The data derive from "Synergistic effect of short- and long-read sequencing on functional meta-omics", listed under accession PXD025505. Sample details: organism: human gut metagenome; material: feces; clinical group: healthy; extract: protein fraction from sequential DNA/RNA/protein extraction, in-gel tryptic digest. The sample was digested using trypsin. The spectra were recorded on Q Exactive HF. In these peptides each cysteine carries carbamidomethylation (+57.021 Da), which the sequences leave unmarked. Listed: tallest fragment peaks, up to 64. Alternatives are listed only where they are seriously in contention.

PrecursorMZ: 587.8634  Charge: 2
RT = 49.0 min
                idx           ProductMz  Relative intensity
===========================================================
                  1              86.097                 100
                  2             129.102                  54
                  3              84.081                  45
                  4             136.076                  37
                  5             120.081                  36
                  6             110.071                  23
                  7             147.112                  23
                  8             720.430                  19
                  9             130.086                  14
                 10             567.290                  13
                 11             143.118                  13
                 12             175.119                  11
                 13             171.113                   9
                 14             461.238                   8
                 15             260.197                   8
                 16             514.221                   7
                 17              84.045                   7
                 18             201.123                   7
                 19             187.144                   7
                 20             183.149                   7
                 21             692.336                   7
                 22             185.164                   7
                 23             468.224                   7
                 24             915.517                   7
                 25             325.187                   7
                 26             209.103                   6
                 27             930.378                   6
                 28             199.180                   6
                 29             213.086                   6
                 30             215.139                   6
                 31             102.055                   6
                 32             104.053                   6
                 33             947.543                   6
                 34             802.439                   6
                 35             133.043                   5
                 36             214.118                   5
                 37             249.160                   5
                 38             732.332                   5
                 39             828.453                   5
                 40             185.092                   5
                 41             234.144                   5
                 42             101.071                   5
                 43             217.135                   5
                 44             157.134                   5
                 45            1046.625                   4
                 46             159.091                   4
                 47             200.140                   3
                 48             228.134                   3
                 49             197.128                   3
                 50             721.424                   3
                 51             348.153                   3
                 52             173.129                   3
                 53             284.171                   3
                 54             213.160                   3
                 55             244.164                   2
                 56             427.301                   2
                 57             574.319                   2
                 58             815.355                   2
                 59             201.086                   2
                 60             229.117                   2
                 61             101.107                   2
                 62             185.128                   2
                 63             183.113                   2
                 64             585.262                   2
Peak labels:
- y1 +K, 147.112
- y2 +I, 260.197
- y6, 720.430
- y8 +NI, 947.543
- y9 +V, 1046.625
- b7, 802.439
- b8 +L, 915.517
- y1-H2O, 129.102
- y1-NH3, 130.086
- b3-NH3, 325.187
- a1, 101.107
- internal PSY, 348.153
- internal IPSY, 461.238
- internal PSYLI, 574.319
- immonium K-NH3, 84.081
- immonium L/I, 86.097
- immonium Y, 136.076
Peptide call: KVNIPSYLIK
Posterior probability: 99%
Chemical formula: C56H95N13O14; Monoisotopic mass: 1173.7121 Da; Error: +0.1 ppm; Intensity explained: 54%; Order taken from the database: N3-I4, P5-Y7